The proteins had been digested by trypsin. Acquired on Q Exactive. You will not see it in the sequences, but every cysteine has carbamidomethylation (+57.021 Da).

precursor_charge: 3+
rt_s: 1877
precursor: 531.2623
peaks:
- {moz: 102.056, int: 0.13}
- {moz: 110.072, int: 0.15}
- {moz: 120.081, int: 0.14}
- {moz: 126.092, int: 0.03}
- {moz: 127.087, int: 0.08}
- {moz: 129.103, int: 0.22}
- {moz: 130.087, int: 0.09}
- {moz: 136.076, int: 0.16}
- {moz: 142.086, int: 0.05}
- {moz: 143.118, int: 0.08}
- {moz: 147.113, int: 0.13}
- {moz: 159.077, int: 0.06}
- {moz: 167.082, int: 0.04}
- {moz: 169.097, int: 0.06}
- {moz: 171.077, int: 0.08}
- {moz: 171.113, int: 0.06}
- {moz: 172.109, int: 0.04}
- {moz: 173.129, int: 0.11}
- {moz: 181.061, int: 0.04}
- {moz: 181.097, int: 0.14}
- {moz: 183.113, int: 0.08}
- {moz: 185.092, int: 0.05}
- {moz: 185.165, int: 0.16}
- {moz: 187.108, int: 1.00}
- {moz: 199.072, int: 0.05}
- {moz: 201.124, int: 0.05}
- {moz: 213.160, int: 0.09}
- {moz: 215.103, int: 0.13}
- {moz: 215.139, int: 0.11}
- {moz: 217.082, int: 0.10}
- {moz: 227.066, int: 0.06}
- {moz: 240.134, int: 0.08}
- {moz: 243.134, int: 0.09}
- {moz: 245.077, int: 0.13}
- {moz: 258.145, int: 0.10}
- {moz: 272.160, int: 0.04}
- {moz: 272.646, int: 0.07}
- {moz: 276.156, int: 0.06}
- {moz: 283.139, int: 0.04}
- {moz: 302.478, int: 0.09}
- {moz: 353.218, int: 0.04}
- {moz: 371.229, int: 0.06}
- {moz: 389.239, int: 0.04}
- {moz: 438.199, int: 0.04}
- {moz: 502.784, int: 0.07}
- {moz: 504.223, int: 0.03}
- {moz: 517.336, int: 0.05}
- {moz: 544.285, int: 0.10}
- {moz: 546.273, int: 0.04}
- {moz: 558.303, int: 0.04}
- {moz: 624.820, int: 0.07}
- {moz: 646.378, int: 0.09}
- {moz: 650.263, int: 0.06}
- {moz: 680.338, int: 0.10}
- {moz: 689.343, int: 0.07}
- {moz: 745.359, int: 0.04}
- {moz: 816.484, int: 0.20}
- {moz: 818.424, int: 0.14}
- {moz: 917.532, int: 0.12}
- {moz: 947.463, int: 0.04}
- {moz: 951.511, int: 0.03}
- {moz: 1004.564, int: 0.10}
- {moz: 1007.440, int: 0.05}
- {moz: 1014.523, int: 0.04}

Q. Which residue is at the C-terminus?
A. That is lysine (K).

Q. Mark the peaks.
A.
y1 +K: 147.113
y2 +E: 276.156
y3 +I: 389.239
y4 +K: 517.336
y5 +E: 646.378
y7 +GL: 816.484
y8 +T: 917.532
y9 +S: 1004.564
y9^2+: 502.784
y11^2+ +DE: 624.820
y12^2+ +E: 689.343
b2 +DV: 215.103
y1-H2O: 129.103
y1-NH3: 130.087
y2-H2O: 258.145
y3-H2O: 371.229
y10-H2O^2+: 558.303
y12-H2O^2+: 680.338
a2: 187.108
internal GL-CO: 143.118
internal TG: 159.077
internal GL: 171.113
internal ES-H2O: 199.072
internal LE-CO: 215.139
internal ES: 217.082
internal ED-H2O: 227.066
internal LE: 243.134
internal ED: 245.077
internal TGL: 272.160
imm. E: 102.056

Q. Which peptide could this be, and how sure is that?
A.
  DVEDESTGLEKIEK (prob. 99%)

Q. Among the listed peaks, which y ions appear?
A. y1, y2, y3, y4, y5, y7, y8, y9, y11 and y12.